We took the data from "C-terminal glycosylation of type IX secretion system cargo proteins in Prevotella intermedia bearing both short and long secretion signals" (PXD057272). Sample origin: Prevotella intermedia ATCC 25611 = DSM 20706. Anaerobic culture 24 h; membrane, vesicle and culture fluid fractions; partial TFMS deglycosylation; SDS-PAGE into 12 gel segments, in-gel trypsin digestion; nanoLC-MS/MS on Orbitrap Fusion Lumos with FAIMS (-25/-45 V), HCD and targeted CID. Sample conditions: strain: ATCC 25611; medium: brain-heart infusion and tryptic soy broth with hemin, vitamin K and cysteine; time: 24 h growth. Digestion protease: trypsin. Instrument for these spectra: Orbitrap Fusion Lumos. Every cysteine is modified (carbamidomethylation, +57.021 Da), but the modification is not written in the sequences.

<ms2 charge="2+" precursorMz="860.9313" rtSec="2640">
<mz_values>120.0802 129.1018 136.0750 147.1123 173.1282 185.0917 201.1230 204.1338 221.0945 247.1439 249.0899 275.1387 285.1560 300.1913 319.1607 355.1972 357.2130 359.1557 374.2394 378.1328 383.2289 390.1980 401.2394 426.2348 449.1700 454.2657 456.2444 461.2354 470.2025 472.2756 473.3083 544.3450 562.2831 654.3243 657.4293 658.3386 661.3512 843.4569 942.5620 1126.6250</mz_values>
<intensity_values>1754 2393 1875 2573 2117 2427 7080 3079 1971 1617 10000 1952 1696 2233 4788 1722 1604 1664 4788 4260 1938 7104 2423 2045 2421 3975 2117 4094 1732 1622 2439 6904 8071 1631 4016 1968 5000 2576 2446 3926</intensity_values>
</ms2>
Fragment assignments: y1 +K = 147.11, y3 +NL = 374.24, y4 +V = 473.31, y5 +A = 544.35, y6 +I = 657.43, y9 +DAV = 942.56, b2 +M[Oxidation]T = 249.09, b3 +E = 378.13, b4 +A = 449.17, y1-18 = 129.10, y3-17 = 357.21, y10-18 = 1126.63, b2-64 = 185.09, a2 = 221.09, internal AVN = 285.16
Possible sequences:
* M[Oxidation]TEAQW[Oxidation]DAVIAVNLK, medium, 75%